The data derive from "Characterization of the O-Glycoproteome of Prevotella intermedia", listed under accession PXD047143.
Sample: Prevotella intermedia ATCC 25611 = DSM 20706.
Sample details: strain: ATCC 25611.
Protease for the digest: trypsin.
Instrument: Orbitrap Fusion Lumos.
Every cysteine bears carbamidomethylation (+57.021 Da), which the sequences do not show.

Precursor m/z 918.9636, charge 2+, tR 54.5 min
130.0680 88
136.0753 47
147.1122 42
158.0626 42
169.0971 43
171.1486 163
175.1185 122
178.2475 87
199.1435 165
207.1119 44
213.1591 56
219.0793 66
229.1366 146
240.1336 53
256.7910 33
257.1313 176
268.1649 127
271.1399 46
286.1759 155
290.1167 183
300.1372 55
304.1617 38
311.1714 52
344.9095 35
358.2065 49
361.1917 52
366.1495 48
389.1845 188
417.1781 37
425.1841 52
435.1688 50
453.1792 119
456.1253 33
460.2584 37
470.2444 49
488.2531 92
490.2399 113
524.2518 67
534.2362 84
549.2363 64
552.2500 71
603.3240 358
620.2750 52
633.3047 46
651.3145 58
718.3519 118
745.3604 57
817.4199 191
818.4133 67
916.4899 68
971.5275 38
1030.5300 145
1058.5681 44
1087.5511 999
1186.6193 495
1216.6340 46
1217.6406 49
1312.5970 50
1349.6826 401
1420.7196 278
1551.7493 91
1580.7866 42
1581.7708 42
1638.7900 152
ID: VVSMAYVGNVVDLWER
Assignment confidence: highly likely, 90%
Chemical formula: C83H129N21O24S
Mass error: -6.2 ppm
Bonds covered: 14 of 15
From protein: Urocanate hydratase (hutU, A0A2A6EE48)
Protein's organism: Prevotella intermedia
Observed mass: 1835.913 Da
Residues the ladder does not order: none
Annotated peaks:
y9: 1087.5511
y10: 1186.6193
y11: 1349.6826
y4: 603.3240
y12: 1420.7196
y6: 817.4199
internal-VSMA: 389.1845
internal-SMA: 290.1167
b2: 199.1435
a2: 171.1486
b3: 286.1759
y14: 1638.7900
y8: 1030.5300
b3-H2O: 268.1649
y1: 175.1185
internal-SMAY: 453.1792
y5: 718.3519
y3: 490.2399
b5: 488.2531
y13: 1551.7493
y7: 916.4899
internal-SM: 219.0793
b6: 651.3145
b5-H2O: 470.2444
internal-MAY: 366.1495
imm Y: 136.0753
b6-H2O: 633.3047
internal-VGN: 271.1399
y2: 304.1617
a5: 460.2584